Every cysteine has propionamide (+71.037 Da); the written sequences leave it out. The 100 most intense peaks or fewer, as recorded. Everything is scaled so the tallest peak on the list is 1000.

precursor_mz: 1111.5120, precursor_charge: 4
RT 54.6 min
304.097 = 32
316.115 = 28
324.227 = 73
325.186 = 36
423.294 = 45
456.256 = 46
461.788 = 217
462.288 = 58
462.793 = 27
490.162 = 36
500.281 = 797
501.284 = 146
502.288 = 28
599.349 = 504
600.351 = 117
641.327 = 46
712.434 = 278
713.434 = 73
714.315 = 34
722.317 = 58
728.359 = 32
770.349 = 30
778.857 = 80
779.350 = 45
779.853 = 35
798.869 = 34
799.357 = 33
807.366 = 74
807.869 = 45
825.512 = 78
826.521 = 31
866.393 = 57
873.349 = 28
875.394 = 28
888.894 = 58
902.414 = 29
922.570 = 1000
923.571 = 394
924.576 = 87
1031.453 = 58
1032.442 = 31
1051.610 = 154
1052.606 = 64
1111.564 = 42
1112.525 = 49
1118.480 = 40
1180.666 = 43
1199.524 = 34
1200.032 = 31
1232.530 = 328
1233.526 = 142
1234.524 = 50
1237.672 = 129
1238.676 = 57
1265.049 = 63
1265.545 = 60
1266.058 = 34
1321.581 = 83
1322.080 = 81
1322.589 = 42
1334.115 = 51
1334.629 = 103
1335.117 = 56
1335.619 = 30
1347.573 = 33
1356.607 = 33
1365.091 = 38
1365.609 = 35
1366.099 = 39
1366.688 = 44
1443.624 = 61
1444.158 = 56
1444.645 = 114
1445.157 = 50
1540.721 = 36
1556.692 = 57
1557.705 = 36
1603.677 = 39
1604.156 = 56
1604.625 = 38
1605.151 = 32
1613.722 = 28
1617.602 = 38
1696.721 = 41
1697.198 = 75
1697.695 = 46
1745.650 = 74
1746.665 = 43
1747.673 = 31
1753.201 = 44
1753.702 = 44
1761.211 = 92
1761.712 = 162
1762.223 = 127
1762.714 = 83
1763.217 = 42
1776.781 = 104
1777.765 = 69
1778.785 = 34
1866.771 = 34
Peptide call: VRAEGQSCESNPNLGYPCNHVMLSCCEGEEPLIVPEVR (0.99)
Chemical formula: C185H296N54O63S5
Bond coverage: 23 of 37
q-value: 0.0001
From protein: Fibulin-2 (Fbln2, P37889)
Position in protein: 518-555
Protein's organism: Mus musculus
Neutral mass: 4442.019 Da
Order not fixed by the main ion series: V1-E4, G5-Q6, P12-N13, P17-V21, C25-E27, P35-R38
Fragment matches:
ion	m/z
internal-CE	304.097
internal-EGE	316.115
internal-PLI	324.227
internal-PNL	325.186
internal-PLIV	423.294
b4	456.256
y8^2	461.788
y8^2 M+1	462.288
y8^2 M+2	462.793
internal-CEGE	490.162
y4	500.281
y4 M+1	501.284
y4 M+2	502.288
y5	599.349
y5 M+1	600.351
b6	641.327
y6	712.434
y6 M+1	713.434
b13^2	722.317
b7	728.359
b14-NH3^2	770.349
b14^2	778.857
b15-NH3^2	798.869
b15^2	807.366
b15^2 M+1	807.869
y7	825.512
y7 M+1	826.521
b16^2	888.894
b8	902.414
y8	922.570
y8 M+1	923.571
y8 M+2	924.576
b9	1031.453
y9	1051.610
y9 M+1	1052.606
b10	1118.480
y10	1180.666
b21^2	1199.524
b21^2 M+1	1200.032
b11	1232.530
b11 M+1	1233.526
b11 M+2	1234.524
y11	1237.672
y11 M+1	1238.676
b22^2	1265.049
b22^2 M+1	1265.545
b23^2	1321.581
b23^2 M+1	1322.080
b23^2 M+2	1322.589
y22^2	1334.115
b24-NH3^2	1356.607
b24^2	1365.091
b13	1443.624
y24^2	1444.158
b14	1556.692
b14 M+1	1557.705
b27^2	1603.677
b15	1613.722
b29^2	1696.721
b30^2	1761.211
b30^2 M+1	1761.712
b30^2 M+2	1762.223
b30^2 M+3	1762.714
b16	1776.781

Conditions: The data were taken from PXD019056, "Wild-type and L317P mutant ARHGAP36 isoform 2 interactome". Sample: Mus musculus. Sample conditions: strain: NIH-3T3; material: fibroblast cells; treatment: retroviral transduction of ARHGAP36-LAP; time: 24 hours after transduction; medium: DMEM with 10% calf serum; extract: LAP tandem affinity purification (anti-GFP and S-protein beads), on-bead digest. Enzyme: trypsin.